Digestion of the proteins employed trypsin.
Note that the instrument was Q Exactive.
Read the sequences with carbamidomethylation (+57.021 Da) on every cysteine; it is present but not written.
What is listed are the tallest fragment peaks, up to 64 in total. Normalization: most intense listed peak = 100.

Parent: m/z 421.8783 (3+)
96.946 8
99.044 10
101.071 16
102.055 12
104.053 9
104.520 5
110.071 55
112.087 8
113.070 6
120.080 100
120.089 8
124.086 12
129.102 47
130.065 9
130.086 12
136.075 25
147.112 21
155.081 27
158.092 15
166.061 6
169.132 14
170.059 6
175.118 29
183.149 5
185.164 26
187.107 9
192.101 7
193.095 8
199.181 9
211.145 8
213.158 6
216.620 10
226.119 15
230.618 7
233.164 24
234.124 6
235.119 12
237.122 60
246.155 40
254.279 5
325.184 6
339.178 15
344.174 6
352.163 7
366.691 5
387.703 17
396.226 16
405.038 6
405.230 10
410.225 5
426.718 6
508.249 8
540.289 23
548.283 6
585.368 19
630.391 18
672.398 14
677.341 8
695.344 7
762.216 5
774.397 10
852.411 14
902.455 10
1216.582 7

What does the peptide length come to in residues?
A total of 11 residues.

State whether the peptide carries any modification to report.
No, none.

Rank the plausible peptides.
TYPGAPHAFFR (0.99)

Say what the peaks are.
* 110.071 = H immonium
* 112.087 = R-NH3 immonium
* 120.080 = F immonium
* 136.075 = Y immonium
* 158.092 = y1-NH3
* 175.118 = y1
* 226.119 = int(PGA)
* 237.122 = a2
* 339.178 = y5^2
* 387.703 = y6^2
* 540.289 = y4
* 677.341 = y5
* 774.397 = y6
* 902.455 = y8

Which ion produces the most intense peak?
It is F immonium at m/z 120.080: the immonium ion of phenylalanine.

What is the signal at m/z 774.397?
m/z 774.397 represents y6, namely the last 6 residues (PHAFFR), charge 1+.